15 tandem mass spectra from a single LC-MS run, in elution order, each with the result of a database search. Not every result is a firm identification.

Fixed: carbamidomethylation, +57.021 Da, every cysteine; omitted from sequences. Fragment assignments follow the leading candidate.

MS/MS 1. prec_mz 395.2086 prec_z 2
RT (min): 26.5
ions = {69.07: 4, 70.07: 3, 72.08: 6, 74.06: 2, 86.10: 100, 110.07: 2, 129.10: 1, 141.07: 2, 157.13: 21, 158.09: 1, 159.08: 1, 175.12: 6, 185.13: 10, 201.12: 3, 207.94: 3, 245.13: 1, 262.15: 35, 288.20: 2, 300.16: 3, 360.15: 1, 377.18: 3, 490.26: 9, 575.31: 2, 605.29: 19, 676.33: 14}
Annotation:
| m/z | ion |
|---|---|
| 175.12 | y1 +R |
| 262.15 | y2 +S |
| 377.18 | y3 +D |
| 490.26 | y4 +L |
| 605.29 | y5 +D |
| 676.33 | y6 +A |
| 185.13 | b2 +IA |
| 300.16 | b3 +D |
| 158.09 | y1-NH3 |
| 245.13 | y2-NH3 |
| 360.15 | y3-NH3 |
| 157.13 | a2 |
| 86.10 | immonium L/I |
Match: IADLDSR
Assignment confidence: confident, 99%
Alternative assignments: none
Protein's organism: Amycolatopsis mediterranei

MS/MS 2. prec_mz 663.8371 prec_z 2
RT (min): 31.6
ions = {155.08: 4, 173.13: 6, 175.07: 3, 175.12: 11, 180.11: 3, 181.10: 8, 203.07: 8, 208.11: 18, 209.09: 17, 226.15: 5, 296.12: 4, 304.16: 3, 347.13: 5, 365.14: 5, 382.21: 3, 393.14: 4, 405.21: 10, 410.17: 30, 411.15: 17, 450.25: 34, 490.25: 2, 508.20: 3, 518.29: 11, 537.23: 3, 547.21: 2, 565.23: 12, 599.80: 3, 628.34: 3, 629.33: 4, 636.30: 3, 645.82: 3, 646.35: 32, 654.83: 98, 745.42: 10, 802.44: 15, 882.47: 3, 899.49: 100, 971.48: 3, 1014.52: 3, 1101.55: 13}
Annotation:
| m/z | ion |
|---|---|
| 175.12 | y1 +R |
| 304.16 | y2 +E |
| 405.21 | y3 +T |
| 518.29 | y4 +L |
| 646.35 | y5 +Q |
| 745.42 | y6 +V |
| 802.44 | y7 +G |
| 899.49 | y8 +P |
| 450.25 | y8^2 |
| 1014.52 | y9 +D |
| 1101.55 | y10 +S |
| 599.80 | y11^2 +P |
| 628.34 | y5-H2O |
| 629.33 | y5-NH3 |
| 882.47 | y8-NH3 |
| 208.11 | b2-H2O |
| 209.09 | b2-NH3 |
| 296.12 | b3-NH3 |
| 410.17 | b4-H2O |
| 411.15 | b4-NH3 |
| 508.20 | b5-NH3 |
| 565.23 | b6-NH3 |
| 654.83 | precursor-H2O^2 |
| 155.08 | internal PG |
| 175.07 | internal SD-CO |
| 203.07 | internal SD |
| 382.21 | internal PGVQ |
Match: QPSDPGVQLTER
Assignment confidence: confident, 99%
Alternative assignments: none
Protein's organism: Amycolatopsis mediterranei

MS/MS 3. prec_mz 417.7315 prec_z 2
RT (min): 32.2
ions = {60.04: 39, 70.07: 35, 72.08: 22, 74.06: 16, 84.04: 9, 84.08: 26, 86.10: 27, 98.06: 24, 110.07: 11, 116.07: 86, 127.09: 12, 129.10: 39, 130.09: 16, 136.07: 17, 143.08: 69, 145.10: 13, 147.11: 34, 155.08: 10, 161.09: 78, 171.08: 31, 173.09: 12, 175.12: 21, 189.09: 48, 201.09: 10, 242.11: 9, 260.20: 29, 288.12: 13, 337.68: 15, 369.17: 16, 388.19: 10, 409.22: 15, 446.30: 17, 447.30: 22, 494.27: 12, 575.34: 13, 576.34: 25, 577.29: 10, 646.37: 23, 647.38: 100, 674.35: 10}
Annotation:
| m/z | ion |
|---|---|
| 147.11 | y1 +K |
| 260.20 | y2 +L |
| 446.30 | y4 +SV |
| 575.34 | y5 +E |
| 646.37 | y6 +A |
| 189.09 | b2 +ST |
| 129.10 | y1-H2O |
| 130.09 | y1-NH3 |
| 171.08 | b2-H2O |
| 242.11 | b3-H2O |
| 60.04 | a1 |
| 161.09 | a2 |
| 288.12 | internal AES |
| 72.08 | immonium V |
| 74.06 | immonium T |
| 84.04 | immonium E-H2O |
| 84.08 | immonium K-NH3 |
| 86.10 | immonium L/I |
Match: STAESVLK
Assignment confidence: confident, 99%
Alternative assignments: none
Protein's organism: Amycolatopsis mediterranei

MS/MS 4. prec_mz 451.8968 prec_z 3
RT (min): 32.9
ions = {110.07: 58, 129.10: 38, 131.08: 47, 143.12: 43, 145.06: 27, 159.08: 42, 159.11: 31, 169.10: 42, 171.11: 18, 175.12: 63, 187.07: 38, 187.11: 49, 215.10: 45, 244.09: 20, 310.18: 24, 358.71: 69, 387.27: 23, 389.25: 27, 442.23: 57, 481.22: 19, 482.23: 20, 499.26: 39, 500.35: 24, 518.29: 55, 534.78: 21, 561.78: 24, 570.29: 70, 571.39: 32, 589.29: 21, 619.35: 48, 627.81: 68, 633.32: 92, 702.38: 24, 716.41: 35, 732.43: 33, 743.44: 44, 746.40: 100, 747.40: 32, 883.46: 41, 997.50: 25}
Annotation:
| m/z | ion |
|---|---|
| 175.12 | y1 +R |
| 389.25 | y3 +LT |
| 518.29 | y4 +E |
| 633.32 | y5 +D |
| 746.40 | y6 +L |
| 883.46 | y7 +H |
| 442.23 | y7^2 |
| 997.50 | y8 +N |
| 499.26 | y8^2 |
| 534.78 | y9^2 +A |
| 570.29 | y10^2 +A |
| 627.81 | y11^2 +D |
| 215.10 | b2 +VD |
| 561.78 | y10-NH3^2 |
| 187.11 | a2 |
| 159.08 | internal DA-CO |
| 187.07 | internal DA |
| 110.07 | immonium H |
Match: VDAANHLDELTR
Assignment confidence: confident, 99%
Alternative assignments: none
Protein's organism: Amycolatopsis mediterranei

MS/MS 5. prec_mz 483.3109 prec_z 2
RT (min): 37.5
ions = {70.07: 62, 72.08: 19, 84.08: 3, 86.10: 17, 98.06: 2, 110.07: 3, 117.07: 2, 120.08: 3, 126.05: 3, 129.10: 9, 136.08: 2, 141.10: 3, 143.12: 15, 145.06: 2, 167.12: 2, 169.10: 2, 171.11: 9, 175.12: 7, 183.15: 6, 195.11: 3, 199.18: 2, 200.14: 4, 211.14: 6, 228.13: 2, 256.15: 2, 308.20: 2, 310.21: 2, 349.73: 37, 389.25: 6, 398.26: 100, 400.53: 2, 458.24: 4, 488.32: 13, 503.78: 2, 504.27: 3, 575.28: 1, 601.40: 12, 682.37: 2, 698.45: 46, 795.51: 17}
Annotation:
| m/z | ion |
|---|---|
| 175.12 | y1 +R |
| 389.25 | y3 +IT |
| 488.32 | y4 +V |
| 601.40 | y5 +L |
| 698.45 | y6 +P |
| 349.73 | y6^2 |
| 795.51 | y7 +P |
| 398.26 | y7^2 |
| 171.11 | b2 +VA |
| 143.12 | a2 |
| 141.10 | internal AP-CO |
| 167.12 | internal PP-CO |
| 169.10 | internal AP |
| 183.15 | internal PL-CO |
| 195.11 | internal PP |
| 211.14 | internal PL |
| 308.20 | internal PPL |
| 310.21 | internal PLV |
| 70.07 | immonium P |
| 72.08 | immonium V |
| 86.10 | immonium L/I |
Match: VAPPLVITR
Assignment confidence: confident, 99%
Alternative assignments: none
Protein's organism: Amycolatopsis mediterranei

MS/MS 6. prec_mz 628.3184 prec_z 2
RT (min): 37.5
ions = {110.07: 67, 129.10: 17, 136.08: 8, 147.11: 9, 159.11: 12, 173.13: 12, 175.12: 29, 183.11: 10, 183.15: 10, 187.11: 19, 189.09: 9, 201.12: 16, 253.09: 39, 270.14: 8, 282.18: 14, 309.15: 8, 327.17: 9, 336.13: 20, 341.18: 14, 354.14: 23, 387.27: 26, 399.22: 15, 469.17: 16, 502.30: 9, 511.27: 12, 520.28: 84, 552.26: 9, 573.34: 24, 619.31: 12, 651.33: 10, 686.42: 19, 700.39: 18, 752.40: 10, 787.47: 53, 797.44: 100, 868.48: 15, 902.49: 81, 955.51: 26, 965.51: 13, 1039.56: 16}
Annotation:
| m/z | ion |
|---|---|
| 175.12 | y1 +R |
| 387.27 | y3 +LV |
| 502.30 | y4 +D |
| 573.34 | y5 +A |
| 686.42 | y6 +L |
| 787.47 | y7 +T |
| 902.49 | y8 +D |
| 1039.56 | y9 +H |
| 520.28 | y9^2 |
| 354.14 | b3 +SEH |
| 469.17 | b4 +D |
| 511.27 | y9-H2O^2 |
| 336.13 | b3-H2O |
| 189.09 | a2 |
| 619.31 | precursor-H2O^2 |
| 253.09 | internal HD |
| 399.22 | internal ADLV |
| 110.07 | immonium H |
Match: SEHDTLADLVR
Assignment confidence: confident, 99%
Alternative assignments: none
Protein's organism: Amycolatopsis mediterranei

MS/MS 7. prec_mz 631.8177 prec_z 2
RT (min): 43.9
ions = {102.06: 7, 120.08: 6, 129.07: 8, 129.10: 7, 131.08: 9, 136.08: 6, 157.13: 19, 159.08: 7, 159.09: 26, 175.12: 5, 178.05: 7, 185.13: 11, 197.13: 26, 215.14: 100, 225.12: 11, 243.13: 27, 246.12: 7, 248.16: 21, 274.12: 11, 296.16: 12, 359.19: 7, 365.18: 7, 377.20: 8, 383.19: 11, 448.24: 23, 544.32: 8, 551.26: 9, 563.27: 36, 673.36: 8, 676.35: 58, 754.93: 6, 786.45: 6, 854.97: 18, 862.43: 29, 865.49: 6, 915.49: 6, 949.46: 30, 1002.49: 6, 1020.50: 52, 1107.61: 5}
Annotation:
| m/z | ion |
|---|---|
| 248.16 | y2 +TK |
| 377.20 | y3 +E |
| 448.24 | y4 +A |
| 563.27 | y5 +D |
| 676.35 | y6 +L |
| 862.43 | y7 +W |
| 949.46 | y8 +S |
| 1020.50 | y9 +A |
| 243.13 | b2 +EI |
| 129.10 | y1-H2O |
| 359.19 | y3-H2O |
| 1002.49 | y9-H2O |
| 225.12 | b2-H2O |
| 296.16 | b3-H2O |
| 383.19 | b4-H2O |
| 102.06 | a1 |
| 215.14 | a2 |
| 131.08 | internal AS-CO |
| 159.08 | internal AS |
| 246.12 | internal SW-CO |
| 274.12 | internal SW |
| 159.09 | immonium W |
Match: EIASWLDAETK
Assignment confidence: confident, 99%
Alternative assignments: none
Protein's organism: Amycolatopsis mediterranei
Probable second peptide in the scan: ALAEGRPAVLEIELQGAR [z=3] - y1 175.12, b2 185.13, y5 544.32, y6 673.36, b9 865.49, y8 915.49, b11 1107.61

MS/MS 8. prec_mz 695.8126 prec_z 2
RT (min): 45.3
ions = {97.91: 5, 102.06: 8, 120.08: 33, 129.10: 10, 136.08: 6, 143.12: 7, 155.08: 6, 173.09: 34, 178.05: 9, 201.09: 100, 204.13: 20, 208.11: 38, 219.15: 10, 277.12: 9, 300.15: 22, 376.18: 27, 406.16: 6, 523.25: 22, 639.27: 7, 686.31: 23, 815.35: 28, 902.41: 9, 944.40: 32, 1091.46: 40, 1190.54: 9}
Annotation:
| m/z | ion |
|---|---|
| 204.13 | y2 +GK |
| 376.18 | y4 +GD |
| 523.25 | y5 +F |
| 686.31 | y6 +Y |
| 815.35 | y7 +E |
| 944.40 | y8 +E |
| 1091.46 | y9 +F |
| 1190.54 | y10 +V |
| 201.09 | b2 +AE |
| 300.15 | b3 +V |
| 129.10 | y1-H2O |
| 173.09 | a2 |
| 277.12 | internal FE |
| 406.16 | internal FEE |
| 102.06 | immonium E |
| 120.08 | immonium F |
| 136.08 | immonium Y |
Match: AEVFEEYFGDGK
Assignment confidence: confident, 99%
Alternative assignments: none
Protein's organism: Amycolatopsis mediterranei

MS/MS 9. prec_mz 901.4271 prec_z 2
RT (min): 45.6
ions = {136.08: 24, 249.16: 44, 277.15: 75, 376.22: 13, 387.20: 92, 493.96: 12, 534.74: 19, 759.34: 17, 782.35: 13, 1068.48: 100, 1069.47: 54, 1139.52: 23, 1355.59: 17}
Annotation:
| m/z | ion |
|---|---|
| 387.20 | y3 +PDR |
| 759.34 | y6 +WAD |
| 1068.48 | y9 +PPD |
| 534.74 | y9^2 |
| 1139.52 | y10 +A |
| 1355.59 | y12 +TD |
| 277.15 | b2 +YL |
| 376.22 | b3 +V |
| 249.16 | a2 |
| 136.08 | immonium Y |
Match: YLVATDAPPDWADPDR
Assignment confidence: fairly confident, 90%
Alternative assignments: none
Protein's organism: Amycolatopsis mediterranei

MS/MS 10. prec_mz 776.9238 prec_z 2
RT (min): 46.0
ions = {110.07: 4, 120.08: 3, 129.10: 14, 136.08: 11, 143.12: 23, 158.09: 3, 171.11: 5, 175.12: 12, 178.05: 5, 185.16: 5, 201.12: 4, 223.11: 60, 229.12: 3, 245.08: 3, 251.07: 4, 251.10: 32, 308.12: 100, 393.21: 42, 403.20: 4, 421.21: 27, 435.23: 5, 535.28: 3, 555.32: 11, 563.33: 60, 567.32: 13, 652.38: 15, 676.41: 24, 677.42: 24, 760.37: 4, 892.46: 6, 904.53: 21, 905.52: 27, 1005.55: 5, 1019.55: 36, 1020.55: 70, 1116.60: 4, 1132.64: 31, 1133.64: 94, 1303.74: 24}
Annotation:
| m/z | ion |
|---|---|
| 563.33 | y4 |
| 676.41 | y5 +L |
| 904.53 | y7 +EV |
| 1019.55 | y8 +D |
| 1132.64 | y9 +I |
| 251.10 | b2 +SY |
| 308.12 | b3 +G |
| 421.21 | b4 +I |
| 129.10 | y1-H2O |
| 403.20 | b4-H2O |
| 223.11 | a2 |
| 393.21 | a4 |
| 143.12 | internal GI-CO |
| 171.11 | internal GI |
| 201.12 | internal ID-CO |
| 229.12 | internal ID |
| 245.08 | internal DE |
| 136.08 | immonium Y |
Match: SYGIIDEVLPYRK
Assignment confidence: confident, 99%
Alternative assignments: none
Protein's organism: Amycolatopsis mediterranei

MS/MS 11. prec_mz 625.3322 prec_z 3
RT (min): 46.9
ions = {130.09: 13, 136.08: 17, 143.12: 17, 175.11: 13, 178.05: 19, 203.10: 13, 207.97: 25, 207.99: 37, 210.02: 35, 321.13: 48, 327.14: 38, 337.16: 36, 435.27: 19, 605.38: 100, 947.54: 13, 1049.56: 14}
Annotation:
| m/z | ion |
|---|---|
| 435.27 | y3 +IFR |
| 605.38 | y5 +GI |
| 947.54 | y9 |
| 203.10 | b2 +TT |
| 175.11 | a2 |
Match: TTSNAHTLTGDGLGIIFR
Assignment confidence: tentative, 60%
Alternative assignments: none

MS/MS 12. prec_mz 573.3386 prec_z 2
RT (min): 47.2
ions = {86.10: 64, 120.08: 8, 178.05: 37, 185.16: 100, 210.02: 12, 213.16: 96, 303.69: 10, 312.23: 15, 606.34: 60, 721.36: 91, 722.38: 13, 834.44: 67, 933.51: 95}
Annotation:
| m/z | ion |
|---|---|
| 606.34 | y6 |
| 721.36 | y7 +D |
| 834.44 | y8 +I |
| 933.51 | y9 +V |
| 213.16 | b2 +LV |
| 312.23 | b3 +V |
| 185.16 | a2 |
| 86.10 | immonium L/I |
| 120.08 | immonium F |
Match: LVVIDFGGVAR
Assignment confidence: fairly confident, 90%
Alternative assignments: none
Protein's organism: Amycolatopsis mediterranei

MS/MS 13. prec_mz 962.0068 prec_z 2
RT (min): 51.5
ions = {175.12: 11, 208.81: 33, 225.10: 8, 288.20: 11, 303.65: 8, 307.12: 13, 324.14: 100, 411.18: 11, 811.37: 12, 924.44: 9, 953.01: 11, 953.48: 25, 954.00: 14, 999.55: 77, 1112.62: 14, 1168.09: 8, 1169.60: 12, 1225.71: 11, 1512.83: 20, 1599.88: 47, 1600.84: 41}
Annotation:
| m/z | ion |
|---|---|
| 175.12 | y1 +R |
| 288.20 | y2 +L |
| 999.55 | y9 |
| 1112.62 | y10 +L |
| 1225.71 | y11 +L |
| 1512.83 | y14 +TGE |
| 1599.88 | y15 +S |
| 324.14 | b2 +WH |
| 411.18 | b3 +S |
| 811.37 | b7 |
| 924.44 | b8 +L |
| 953.01 | precursor-H2O^2 |
| 953.48 | precursor-NH3^2 |
| 225.10 | internal HS |
Match: WHSTGELLPESVLGELR
Assignment confidence: fairly confident, 90%
Alternative assignments: none
Protein's organism: Amycolatopsis mediterranei

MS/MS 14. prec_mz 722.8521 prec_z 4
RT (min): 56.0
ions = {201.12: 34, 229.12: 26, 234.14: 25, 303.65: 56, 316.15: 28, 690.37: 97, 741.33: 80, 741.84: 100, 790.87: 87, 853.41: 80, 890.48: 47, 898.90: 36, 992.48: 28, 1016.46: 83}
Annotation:
| m/z | ion |
|---|---|
| 234.14 | y2 +SK |
| 690.37 | y6 |
| 890.48 | y8 +SL |
| 741.33 | b14^2 |
| 790.87 | b15^2 +V |
| 898.90 | b17^2 +TD |
| 201.12 | internal VT |
| 229.12 | internal EV |
| 741.84 | b14^2 isotope |
Match: AAGHEVVGYDRNPDVTDTTSLEDLVSK
Assignment confidence: tentative, 60%
Alternative assignments: none

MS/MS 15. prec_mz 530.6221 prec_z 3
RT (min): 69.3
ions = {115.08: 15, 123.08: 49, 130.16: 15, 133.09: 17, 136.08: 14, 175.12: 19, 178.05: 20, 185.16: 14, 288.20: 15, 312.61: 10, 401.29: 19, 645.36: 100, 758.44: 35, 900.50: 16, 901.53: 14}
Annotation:
| m/z | ion |
|---|---|
| 175.12 | y1 +R |
| 288.20 | y2 +L |
| 401.29 | y3 +I |
| 645.36 | y5 +DE |
| 758.44 | y6 +L |
| 900.50 | y8 +AA |
| 185.16 | a2 |
| 136.08 | immonium Y |
Match: LVENYAAALDEILR
Assignment confidence: fairly confident, 90%
Alternative assignments: none
Protein's organism: Amycolatopsis mediterranei

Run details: The sample was prepared from Amycolatopsis mediterranei S699. Sample details: material: cells. Digestion of the proteins employed trypsin. Instrument of acquisition: Q Exactive.